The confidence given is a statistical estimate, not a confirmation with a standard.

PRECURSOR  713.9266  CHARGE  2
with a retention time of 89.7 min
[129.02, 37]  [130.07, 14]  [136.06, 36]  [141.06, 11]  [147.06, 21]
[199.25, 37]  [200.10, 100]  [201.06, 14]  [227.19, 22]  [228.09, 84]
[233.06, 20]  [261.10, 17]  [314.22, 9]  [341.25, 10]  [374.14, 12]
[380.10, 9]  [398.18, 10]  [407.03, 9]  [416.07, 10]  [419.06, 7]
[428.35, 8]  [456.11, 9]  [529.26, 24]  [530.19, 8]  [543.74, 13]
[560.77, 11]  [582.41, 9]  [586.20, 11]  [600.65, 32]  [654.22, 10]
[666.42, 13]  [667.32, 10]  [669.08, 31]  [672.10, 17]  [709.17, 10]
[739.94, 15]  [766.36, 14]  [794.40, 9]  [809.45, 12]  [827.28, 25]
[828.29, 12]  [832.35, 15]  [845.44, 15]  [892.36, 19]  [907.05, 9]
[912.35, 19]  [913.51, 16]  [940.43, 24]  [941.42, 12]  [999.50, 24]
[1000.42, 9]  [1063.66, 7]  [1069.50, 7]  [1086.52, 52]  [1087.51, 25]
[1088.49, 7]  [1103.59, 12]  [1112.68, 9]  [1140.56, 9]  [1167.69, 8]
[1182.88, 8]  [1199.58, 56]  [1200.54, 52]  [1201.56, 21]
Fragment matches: 200.10 a2 | 228.09 b2 | 1199.58 y11 | 1200.54 y11 isotope | 1086.52 y10 | 129.02 y1-H2O | 600.65 y11 2+ | 1087.51 y10 isotope | 999.50 y9 | 529.26 y5 | 147.06 y1 | 912.35 y8 | 543.74 y10 2+ | 666.42 y6 | 341.25 b3 or y3-H2O | 398.18 y4-H2O | 416.07 y4 | 1000.42 y9 isotope | 1167.69 b11 | 530.19 y5 isotope | 1069.50 y10-NH3
Leading candidate: NILSSFVHLGVLK
Match confidence: 0.99
Mods: none
Chemical formula: C67H111N17O17
Calculated monoisotopic mass: 1425.8344 Da
Mass error: +3.0 ppm
Bond coverage: 9 of 12
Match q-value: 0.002
Observed mass: 1425.839 Da
Residues the ladder does not order: N1-I2, F6-V7, G10-V11

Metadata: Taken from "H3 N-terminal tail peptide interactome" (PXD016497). The sample analysed here came from Xenopus laevis. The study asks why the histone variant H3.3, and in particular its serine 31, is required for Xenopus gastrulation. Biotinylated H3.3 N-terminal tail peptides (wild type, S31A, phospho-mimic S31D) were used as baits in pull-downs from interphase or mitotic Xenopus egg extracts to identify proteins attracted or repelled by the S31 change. Sample conditions: material: egg extract; extract: biotinylated H3.3 N-terminal tail peptide pull-down, streptavidin beads. Proteins were digested with trypsin. Acquired on Orbitrap Fusion with HCD. Low-resolution MS/MS; allow 0.5 m/z on fragment masses.